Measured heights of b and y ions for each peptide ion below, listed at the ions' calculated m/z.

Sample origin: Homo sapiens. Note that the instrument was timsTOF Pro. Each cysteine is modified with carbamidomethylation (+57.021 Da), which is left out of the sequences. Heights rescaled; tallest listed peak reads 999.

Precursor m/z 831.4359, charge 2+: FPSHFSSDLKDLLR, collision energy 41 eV
332.160	477	b3
401.287	999	y3
469.219	522	b4
516.314	599	y4
616.288	500	b5
644.409	588	y5
703.320	344	b6
757.493	522	y6
790.352	122	b7
872.520	377	y7
905.379	377	b8
959.552	155	y8
1018.463	466	b9
1046.584	122	y9
1146.558	122	b10
1193.652	333	y10
1514.796	444	y13

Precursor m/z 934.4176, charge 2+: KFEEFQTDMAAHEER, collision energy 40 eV
276.171	520	b2
304.162	999	y2
405.213	305	b3
433.204	454	y3
534.256	471	b4
570.263	545	y4
641.300	355	y5
681.324	239	b5
712.337	239	y6
809.383	570	b6
843.378	454	y7
910.430	190	b7
958.405	248	y8
1025.457	83	b8
1059.452	363	y9
1187.511	91	y10
1334.579	281	y11
1463.622	83	y12

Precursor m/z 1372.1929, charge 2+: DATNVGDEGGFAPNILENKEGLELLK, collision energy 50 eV
373.281	793	y3
402.162	999	b4
502.324	602	y4
558.252	485	b6
615.408	162	y5
672.429	514	y6
673.279	749	b7
801.472	162	y7
802.321	397	b8
1063.433	588	b11
1609.916	323	y14
1680.953	147	y15

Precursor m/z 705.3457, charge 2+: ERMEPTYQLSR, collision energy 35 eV
262.151	122	y2
286.151	265	b2
375.235	479	y3
417.191	418	b3
503.294	469	y4
546.234	326	b4
666.357	489	y5
744.334	112	b6
864.457	999	y7
907.398	122	b7
1035.456	469	b8
1124.541	143	y9
1148.541	245	b9